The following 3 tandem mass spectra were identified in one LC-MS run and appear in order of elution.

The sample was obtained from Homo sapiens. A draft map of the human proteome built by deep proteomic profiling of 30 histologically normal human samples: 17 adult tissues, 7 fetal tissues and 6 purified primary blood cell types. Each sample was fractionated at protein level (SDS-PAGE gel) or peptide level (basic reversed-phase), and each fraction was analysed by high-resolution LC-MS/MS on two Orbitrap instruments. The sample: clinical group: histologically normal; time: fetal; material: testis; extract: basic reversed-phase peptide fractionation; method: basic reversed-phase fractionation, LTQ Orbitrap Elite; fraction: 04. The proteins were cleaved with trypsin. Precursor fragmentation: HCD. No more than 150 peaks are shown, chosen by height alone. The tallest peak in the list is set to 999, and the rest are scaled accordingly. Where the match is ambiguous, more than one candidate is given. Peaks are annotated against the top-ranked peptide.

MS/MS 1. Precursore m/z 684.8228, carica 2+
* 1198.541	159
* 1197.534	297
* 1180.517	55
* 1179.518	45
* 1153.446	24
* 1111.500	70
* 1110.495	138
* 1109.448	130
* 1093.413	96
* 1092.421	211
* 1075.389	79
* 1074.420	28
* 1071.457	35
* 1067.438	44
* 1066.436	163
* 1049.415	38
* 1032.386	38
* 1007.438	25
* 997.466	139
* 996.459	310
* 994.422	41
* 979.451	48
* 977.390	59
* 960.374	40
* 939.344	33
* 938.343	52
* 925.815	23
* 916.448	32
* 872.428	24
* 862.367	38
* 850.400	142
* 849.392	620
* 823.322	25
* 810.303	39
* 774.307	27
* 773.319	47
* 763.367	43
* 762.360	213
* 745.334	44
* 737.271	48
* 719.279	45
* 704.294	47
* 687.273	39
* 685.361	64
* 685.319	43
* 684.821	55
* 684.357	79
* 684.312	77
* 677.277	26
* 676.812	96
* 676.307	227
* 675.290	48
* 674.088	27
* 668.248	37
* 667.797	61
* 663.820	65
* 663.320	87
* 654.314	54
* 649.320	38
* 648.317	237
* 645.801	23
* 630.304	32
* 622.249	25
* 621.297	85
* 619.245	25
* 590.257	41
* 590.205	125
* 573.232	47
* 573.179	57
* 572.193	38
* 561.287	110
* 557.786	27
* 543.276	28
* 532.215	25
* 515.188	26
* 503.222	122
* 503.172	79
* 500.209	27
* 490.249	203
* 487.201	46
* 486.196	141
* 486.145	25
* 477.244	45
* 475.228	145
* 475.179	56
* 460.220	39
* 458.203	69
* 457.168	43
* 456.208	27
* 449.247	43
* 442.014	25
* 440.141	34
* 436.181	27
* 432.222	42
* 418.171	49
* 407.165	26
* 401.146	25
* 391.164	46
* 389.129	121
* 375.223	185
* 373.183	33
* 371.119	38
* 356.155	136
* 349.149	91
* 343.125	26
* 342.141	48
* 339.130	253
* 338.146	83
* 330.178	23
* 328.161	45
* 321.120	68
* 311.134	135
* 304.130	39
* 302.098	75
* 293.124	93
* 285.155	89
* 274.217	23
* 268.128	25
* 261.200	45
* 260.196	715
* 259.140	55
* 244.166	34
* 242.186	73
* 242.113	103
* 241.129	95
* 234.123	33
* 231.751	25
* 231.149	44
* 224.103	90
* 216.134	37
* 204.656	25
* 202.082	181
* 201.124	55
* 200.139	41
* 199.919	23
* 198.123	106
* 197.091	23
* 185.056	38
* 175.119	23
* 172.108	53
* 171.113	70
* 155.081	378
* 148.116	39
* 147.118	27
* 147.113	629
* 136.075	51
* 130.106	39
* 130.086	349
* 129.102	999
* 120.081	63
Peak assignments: 147.113 -> y1 +K, 260.196 -> y2 +I, 375.223 -> y3 +D, 490.249 -> y4 +D, 561.287 -> y5 +A, 648.317 -> y6 +S, 762.360 -> y7 +N, 849.392 -> y8 +S, 996.459 -> y9 +F, 1110.495 -> y10 +N, 1197.534 -> y11 +S, 172.108 -> b1 +[Carbamyl]-K, 259.140 -> b2 +S, 373.183 -> b3 +N, 994.422 -> b9, 1109.448 -> b10 +D, 129.102 -> y1-H2O, 130.086 -> y1-NH3, 242.186 -> y2-H2O, 543.276 -> y5-H2O, 630.304 -> y6-H2O, 745.334 -> y7-NH3, 1179.518 -> y11-H2O, 1180.517 -> y11-NH3, 241.129 -> b2-H2O, 242.113 -> b2-NH3, 356.155 -> b3-NH3, 503.222 -> b4-NH3, 590.257 -> b5-NH3, 704.294 -> b6-NH3, 862.367 -> b8-NH3, 977.390 -> b9-NH3, 1092.421 -> b10-NH3, 676.307 -> precursor-NH3²⁺, 684.821 -> precursor²⁺, 202.082 -> int SN, 302.098 -> int ADD, 349.149 -> int SNF, 389.129 -> int SADD, 436.181 -> int SNFS, 120.081 -> imm. F, 130.106 -> y1-H2O+i, 148.116 -> y1+i, 261.200 -> y2+i, 649.320 -> y6+i, 676.812 -> precursor-NH3²⁺+i, 685.319 -> precursor²⁺+i, 763.367 -> y7+i, 850.400 -> y8+i, 997.466 -> y9+i, 1111.500 -> y10+i, 1198.541 -> y11+i
Proposed peptide: [Carbamyl]-KSNFSNSADDIK (confidence 99%)
Chemical formula: C56H89N17O23

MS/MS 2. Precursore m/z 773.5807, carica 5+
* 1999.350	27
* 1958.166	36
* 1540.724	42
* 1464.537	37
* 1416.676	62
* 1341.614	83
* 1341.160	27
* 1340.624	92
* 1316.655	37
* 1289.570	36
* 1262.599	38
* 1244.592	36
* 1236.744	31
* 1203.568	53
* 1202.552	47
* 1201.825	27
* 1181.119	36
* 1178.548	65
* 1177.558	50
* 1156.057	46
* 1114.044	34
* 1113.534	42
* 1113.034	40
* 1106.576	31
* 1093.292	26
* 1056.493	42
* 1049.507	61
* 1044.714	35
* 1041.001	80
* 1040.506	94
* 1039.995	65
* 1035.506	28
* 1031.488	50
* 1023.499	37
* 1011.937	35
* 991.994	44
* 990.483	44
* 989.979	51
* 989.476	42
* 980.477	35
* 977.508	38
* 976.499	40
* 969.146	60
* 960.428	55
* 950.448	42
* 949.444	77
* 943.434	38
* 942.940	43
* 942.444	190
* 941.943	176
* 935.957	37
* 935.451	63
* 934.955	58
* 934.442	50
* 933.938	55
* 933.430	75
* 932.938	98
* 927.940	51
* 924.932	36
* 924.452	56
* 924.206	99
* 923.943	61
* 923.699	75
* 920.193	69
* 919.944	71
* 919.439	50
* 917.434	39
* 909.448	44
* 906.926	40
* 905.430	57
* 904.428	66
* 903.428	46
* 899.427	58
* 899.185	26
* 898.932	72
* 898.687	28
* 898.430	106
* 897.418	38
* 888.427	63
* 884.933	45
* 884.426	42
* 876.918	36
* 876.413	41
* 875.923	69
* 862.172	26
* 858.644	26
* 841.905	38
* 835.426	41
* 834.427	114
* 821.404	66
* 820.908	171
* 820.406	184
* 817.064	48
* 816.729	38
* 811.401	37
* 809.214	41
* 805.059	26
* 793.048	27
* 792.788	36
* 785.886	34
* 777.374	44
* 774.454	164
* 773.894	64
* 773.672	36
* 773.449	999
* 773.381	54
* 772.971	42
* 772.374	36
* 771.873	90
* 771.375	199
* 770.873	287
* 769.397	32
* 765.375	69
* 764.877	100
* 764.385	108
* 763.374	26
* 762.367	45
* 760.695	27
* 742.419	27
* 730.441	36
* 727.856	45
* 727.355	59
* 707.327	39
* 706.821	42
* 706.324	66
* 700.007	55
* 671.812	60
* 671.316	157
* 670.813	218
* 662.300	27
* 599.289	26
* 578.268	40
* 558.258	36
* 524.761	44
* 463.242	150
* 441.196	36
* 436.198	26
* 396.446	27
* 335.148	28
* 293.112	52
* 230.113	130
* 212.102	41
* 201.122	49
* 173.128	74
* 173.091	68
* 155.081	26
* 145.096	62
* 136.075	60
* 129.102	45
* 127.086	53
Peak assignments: 463.242 -> y3 +C[Carbamidomethyl]RK, 578.268 -> y4 +D, 706.324 -> y5 +Q, 834.427 -> y6 +K, 949.444 -> y7 +D, 524.761 -> y8²⁺ +V, 1177.558 -> y9 +E, 1340.624 -> y10 +Y, 670.813 -> y10²⁺, 727.355 -> y11²⁺ +I, 1540.724 -> y12 +S, 770.873 -> y12²⁺, 820.406 -> y13²⁺ +V, 884.426 -> y14²⁺ +Q, 1156.057 -> y19²⁺, 816.729 -> y20³⁺ +H, 173.091 -> b2 +AT, 960.428 -> b9, 1202.552 -> b11 +LE, 1416.676 -> b13 +TL, 777.374 -> b14²⁺ +H, 898.430 -> b16²⁺ +QN, 599.289 -> b16³⁺, 941.943 -> b17²⁺ +S, 1113.034 -> b20²⁺ +ITQ, 129.102 -> y1-H2O, 1031.488 -> y8-NH3, 662.300 -> y10-NH3²⁺, 762.367 -> y12-NH3²⁺, 811.401 -> y13-H2O²⁺, 875.923 -> y14-NH3²⁺, 155.081 -> b2-H2O, 436.198 -> b8-H2O²⁺, 1056.493 -> b10-NH3, 932.938 -> b17-H2O²⁺, 989.476 -> b18-H2O²⁺, 1039.995 -> b19-H2O²⁺, 1040.506 -> b19-NH3²⁺, 145.096 -> a2, 173.128 -> int SI-CO, 201.122 -> int SI, 212.102 -> int TQ-H2O, 230.113 -> int TQ, 293.112 -> int YE, 136.075 -> imm. Y, 671.316 -> y10²⁺+i, 671.812 -> y10²⁺+2i, 707.327 -> y5+i, 727.856 -> y11²⁺+i, 771.375 -> y12²⁺+i, 771.873 -> y12²⁺+2i, 772.374 -> y12²⁺+3i, 817.064 -> y20³⁺+i, 820.908 -> y13²⁺+i, 821.404 -> y13²⁺+2i, 835.426 -> y6+i, 884.933 -> y14²⁺+i, 898.932 -> b16²⁺+i, 899.427 -> b16²⁺+2i, 942.444 -> b17²⁺+i, 942.940 -> b17²⁺+2i, 943.434 -> b17²⁺+3i, 950.448 -> y7+i, 989.979 -> b18-H2O²⁺+i, 990.483 -> b18-H2O²⁺+2i, 1041.001 -> b19-NH3²⁺+i, 1113.534 -> b20²⁺+i, 1114.044 -> b20²⁺+2i
Proposed peptide: ATTEDRNTALETLHQNSITQVSIYEVDKQDC[Carbamidomethyl]RK (confidence 99%)
Chemical formula: C160H263N49O60S

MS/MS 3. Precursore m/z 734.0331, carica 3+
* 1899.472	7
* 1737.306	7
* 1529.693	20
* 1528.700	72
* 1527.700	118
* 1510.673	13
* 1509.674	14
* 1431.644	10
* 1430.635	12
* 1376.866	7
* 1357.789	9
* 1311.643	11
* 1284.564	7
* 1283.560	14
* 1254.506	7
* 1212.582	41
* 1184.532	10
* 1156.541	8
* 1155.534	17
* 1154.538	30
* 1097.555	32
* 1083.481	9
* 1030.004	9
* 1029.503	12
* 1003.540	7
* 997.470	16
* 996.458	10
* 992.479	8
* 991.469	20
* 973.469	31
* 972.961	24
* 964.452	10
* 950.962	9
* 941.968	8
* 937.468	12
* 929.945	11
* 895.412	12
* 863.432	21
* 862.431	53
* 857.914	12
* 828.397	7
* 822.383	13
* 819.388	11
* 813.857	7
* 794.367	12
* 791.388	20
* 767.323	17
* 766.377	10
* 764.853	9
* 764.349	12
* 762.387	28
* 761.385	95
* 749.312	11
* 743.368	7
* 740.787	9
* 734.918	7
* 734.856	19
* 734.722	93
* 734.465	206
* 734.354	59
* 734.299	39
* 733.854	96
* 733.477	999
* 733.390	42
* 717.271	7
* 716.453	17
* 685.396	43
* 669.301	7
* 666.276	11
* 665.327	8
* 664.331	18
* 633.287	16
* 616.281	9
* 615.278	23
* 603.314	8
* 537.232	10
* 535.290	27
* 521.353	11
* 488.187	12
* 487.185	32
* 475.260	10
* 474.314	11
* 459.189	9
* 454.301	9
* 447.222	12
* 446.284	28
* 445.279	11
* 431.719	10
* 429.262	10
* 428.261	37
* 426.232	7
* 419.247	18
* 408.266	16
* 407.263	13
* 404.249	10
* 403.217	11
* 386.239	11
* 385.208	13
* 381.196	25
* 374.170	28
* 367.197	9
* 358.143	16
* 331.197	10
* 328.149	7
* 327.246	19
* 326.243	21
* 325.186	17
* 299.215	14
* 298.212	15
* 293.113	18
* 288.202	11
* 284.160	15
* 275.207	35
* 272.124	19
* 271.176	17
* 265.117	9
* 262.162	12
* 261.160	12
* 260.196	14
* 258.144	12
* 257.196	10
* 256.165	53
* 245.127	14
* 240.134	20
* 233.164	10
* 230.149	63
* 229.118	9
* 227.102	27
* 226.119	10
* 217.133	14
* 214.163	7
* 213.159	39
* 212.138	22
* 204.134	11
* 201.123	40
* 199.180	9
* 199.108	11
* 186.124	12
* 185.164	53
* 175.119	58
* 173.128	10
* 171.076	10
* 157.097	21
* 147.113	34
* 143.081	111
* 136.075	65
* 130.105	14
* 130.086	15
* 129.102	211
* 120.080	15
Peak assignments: 147.113 -> y1 +K, 275.207 -> y2 +K, 404.249 -> y3 +E, 535.290 -> y4 +M, 664.331 -> y5 +E, 761.385 -> y6 +P, 381.196 -> y6²⁺, 862.431 -> y7 +T, 431.719 -> y7²⁺, 991.469 -> y8 +E, 1154.538 -> y9 +Y, 1430.635 -> y11 +FE, 1527.700 -> y12 +P, 764.349 -> y12²⁺, 828.397 -> y13²⁺ +K, 972.961 -> y16²⁺ +STT, 1029.503 -> y17²⁺ +L, 143.081 -> b1 +[Carbamyl]-V, 256.165 -> b2 +L, 129.102 -> y1-H2O, 130.086 -> y1-NH3, 257.196 -> y2-H2O, 386.239 -> y3-H2O, 743.368 -> y6-H2O, 633.287 -> y10-H2O²⁺, 819.388 -> y13-H2O²⁺, 964.452 -> y16-NH3²⁺, 325.186 -> b3-H2O, 426.232 -> b4-H2O, 328.149 -> int ETP, 331.197 -> int TTK, 358.143 -> int PEM, 374.170 -> int PFE, 403.217 -> int LSTT, 459.189 -> int TPEM, 487.185 -> int PEME, 537.232 -> int PFEY, 615.278 -> int PEMEK, 666.276 -> int PFEYE, 767.323 -> int PFEYET, 120.080 -> imm. F, 136.075 -> imm. Y, 130.105 -> y1-H2O+i, 488.187 -> int PEME+i, 616.281 -> int PEMEK+i, 762.387 -> y6+i, 764.853 -> y12²⁺+i, 863.432 -> y7+i, 973.469 -> y16²⁺+i, 992.479 -> y8+i, 1030.004 -> y17²⁺+i, 1155.534 -> y9+i, 1156.541 -> y9+2i, 1431.644 -> y11+i, 1528.700 -> y12+i, 1529.693 -> y12+2i
Proposed peptide: [Carbamyl]-VLSTTKPFEYETPEMEKK (confidence 99%)
Chemical formula: C98H154N22O33S